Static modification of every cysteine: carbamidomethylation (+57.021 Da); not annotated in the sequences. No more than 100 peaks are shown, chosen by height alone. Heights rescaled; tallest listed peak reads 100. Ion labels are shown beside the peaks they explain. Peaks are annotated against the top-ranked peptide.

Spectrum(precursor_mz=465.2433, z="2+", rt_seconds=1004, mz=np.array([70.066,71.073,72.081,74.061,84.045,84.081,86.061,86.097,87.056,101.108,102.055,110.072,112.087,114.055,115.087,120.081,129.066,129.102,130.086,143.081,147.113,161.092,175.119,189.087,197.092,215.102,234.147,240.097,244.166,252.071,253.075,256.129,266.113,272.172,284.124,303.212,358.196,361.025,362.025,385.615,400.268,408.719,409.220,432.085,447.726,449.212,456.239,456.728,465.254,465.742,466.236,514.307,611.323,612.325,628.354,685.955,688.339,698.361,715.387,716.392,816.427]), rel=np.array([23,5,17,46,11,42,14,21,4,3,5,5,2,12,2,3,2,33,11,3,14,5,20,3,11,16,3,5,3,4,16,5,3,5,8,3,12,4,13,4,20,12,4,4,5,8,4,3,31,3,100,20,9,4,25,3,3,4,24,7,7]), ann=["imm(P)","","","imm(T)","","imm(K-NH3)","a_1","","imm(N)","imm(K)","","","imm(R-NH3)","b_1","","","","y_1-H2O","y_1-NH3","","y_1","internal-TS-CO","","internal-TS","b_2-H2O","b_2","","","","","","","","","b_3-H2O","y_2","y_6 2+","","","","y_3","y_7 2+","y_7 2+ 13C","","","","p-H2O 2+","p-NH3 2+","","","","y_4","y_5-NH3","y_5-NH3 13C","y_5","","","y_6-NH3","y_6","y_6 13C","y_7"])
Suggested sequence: (+42.01)-ATSNNPRK
Confidence: very strong, 99%
Other contenders: n/a
Modifications: acetylation on the N-terminus
Share of listed intensity explained: 56%
Backbone bonds with an ion: 7 of 7
Precursor neutral mass: 928.472 Da
Order not shown by the fragments: none

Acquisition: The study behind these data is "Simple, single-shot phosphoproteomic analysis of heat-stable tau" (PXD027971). Species listed for the study: Macaca mulatta and Rattus norvegicus. Recorded for this sample: material: dorsolateral prefrontal cortex; time: 25.3 years of age; age group: aged; extract: heat-stable fraction, total lysate (unenriched). The digest was prepared with trypsin. The instrument used was Q Exactive.